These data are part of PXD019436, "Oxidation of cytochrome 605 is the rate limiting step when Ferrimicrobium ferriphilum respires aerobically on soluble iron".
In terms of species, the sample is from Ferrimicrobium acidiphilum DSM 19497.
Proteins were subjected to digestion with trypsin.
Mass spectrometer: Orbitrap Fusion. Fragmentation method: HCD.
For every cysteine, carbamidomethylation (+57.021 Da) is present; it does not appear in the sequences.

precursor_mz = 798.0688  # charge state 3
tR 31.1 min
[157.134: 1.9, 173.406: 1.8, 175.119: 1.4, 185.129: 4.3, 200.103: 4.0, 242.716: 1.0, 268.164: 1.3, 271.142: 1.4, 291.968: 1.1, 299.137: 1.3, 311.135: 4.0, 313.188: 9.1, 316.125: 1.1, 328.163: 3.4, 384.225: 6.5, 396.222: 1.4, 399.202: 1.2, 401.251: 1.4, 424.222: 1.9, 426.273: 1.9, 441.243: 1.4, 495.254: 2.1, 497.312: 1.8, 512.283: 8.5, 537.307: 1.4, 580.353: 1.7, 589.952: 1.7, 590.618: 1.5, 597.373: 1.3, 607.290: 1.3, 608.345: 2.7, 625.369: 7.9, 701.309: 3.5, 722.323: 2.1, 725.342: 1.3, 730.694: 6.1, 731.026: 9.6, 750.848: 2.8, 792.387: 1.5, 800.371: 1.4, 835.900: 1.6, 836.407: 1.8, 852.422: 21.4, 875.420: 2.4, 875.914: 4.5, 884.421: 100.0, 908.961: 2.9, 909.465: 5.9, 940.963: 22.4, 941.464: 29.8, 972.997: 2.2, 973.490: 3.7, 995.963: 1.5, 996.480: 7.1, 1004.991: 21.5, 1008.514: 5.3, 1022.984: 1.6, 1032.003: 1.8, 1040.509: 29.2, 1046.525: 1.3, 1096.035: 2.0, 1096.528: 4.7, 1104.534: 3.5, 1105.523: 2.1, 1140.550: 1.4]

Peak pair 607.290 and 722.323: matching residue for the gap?
Subtraction gives 115.033, which matches the residue mass of aspartate (D) (115.027).

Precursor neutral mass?
The neutral mass is 2391.185 Da, from (m/z − 1.00728) × 3.

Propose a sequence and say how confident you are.
1. LAQAQIPAVVGTTGFTDDEM[Oxidation]RR - 99%

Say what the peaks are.
175.119 -> y1, 607.290 -> y4, 722.323 -> y5, 701.309 -> y12++, 750.848 -> y13++, 800.371 -> y14++, 835.900 -> y15++, 884.421 -> y16++, 940.963 -> y17++, 1004.991 -> y18++, 1040.509 -> y19++, 1104.534 -> y20++, 185.129 -> b2, 313.188 -> b3, 384.225 -> b4, 512.283 -> b5, 625.369 -> b6, 852.422 -> y16-CH4SO++, 875.420 -> y16-H2O++, 875.914 -> y16-NH3++, 908.961 -> y17-CH4SO++, 972.997 -> y18-CH4SO++, 996.480 -> y18-NH3++, 1008.514 -> y19-CH4SO++, 1032.003 -> y19-NH3++, 1096.035 -> y20-NH3++, 495.254 -> b5-NH3, 608.345 -> b6-NH3, 157.134 -> a2, 597.373 -> a6, 792.387 -> parent-NH3+++, 200.103 -> internal-AQ, 268.164 -> internal-PAV, 271.142 -> internal-AQA, 328.163 -> internal-QAQ, 399.202 -> internal-AQAQ, 441.243 -> internal-QAQI, 836.407 -> y15++ M+1, 909.465 -> y17-CH4SO++ M+1, 941.464 -> y17++ M+1, 973.490 -> y18-CH4SO++ M+1, 1096.528 -> y20-NH3++ M+1

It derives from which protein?
4-hydroxy-tetrahydrodipicolinate reductase (dapB, A0A0D8FWD4), residues 88 to 109.

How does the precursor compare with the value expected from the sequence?
The deviation from the calculated m/z of 798.0690 is -0.3 ppm.

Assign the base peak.
Peak m/z 884.421 -> y16++: the last 16 residues (PAVVGTTGFTDDEMRR), charge 2+.